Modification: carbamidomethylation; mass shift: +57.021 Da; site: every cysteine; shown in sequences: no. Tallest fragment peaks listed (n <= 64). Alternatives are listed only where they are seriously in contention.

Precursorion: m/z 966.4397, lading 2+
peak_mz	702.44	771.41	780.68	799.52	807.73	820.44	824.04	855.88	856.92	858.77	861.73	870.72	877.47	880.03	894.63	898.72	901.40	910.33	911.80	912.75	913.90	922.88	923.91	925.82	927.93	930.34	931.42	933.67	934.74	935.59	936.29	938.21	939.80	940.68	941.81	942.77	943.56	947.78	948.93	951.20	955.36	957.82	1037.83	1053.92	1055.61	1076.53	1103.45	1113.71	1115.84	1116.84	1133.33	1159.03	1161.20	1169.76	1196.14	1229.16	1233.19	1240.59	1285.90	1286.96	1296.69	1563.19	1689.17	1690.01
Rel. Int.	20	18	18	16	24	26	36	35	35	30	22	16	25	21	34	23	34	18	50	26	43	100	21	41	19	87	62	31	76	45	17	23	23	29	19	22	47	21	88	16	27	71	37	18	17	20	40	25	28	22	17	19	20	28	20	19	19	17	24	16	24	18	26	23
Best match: AVAEEM[Oxidation]GLGFMGM[Oxidation]GFQPK
Conf.: low
Competing matches: AVAEEM[Oxidation]GLGFM[Oxidation]GMGFQPK, very low
Precursor neutral mass: 1930.865 Da
What each peak is, taking the likeliest candidate:
- 957.82: precursor-18^2

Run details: This sample is of Selaginella moellendorffii origin. Digest: trypsin. Spectrometer: Orbitrap Fusion Lumos. Fragments were measured at unit resolution, so match them within 0.5 m/z.